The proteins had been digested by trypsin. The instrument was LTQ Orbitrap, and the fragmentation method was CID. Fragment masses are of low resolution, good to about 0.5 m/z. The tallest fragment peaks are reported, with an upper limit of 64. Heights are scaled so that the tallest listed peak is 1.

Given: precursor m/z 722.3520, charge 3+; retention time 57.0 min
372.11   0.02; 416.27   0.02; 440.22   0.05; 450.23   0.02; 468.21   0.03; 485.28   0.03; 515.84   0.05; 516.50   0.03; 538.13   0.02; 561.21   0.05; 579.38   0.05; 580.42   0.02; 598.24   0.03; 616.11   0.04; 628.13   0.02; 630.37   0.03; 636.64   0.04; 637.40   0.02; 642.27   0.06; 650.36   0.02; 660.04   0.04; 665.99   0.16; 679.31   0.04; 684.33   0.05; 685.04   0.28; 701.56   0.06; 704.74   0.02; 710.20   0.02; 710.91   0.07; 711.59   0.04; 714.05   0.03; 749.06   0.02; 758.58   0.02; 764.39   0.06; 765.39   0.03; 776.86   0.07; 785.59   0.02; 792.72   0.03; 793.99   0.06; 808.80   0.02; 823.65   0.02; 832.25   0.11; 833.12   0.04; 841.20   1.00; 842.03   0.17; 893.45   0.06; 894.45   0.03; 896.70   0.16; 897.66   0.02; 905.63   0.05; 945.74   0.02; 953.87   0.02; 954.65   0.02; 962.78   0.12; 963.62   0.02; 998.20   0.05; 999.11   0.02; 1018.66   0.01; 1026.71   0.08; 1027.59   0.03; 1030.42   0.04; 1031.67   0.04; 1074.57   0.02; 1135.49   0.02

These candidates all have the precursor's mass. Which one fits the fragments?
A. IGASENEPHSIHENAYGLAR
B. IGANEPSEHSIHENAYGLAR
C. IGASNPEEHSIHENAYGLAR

The answer is B. Per candidate, the matched b and y ions number 18 for A, 23 for B and 19 for C.

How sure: 99%
Ion assignments: 485.28 is b5; 579.38 is y5; 580.42 is y5 iso1; 650.36 is y6; 665.99 is y18+++; 684.33 is y12++; 701.56 is b13++; 764.39 is y7; 765.39 is y7 iso1; 793.99 is b15++; 832.25 is y15-H2O++ or y15-NH3++; 841.20 is y15++; 893.45 is y8; 894.45 is y8 iso1; 896.70 is y16-H2O++; 905.63 is y16++; 962.78 is y17++; 998.20 is y18++; 1026.71 is y19++; 1030.42 is y9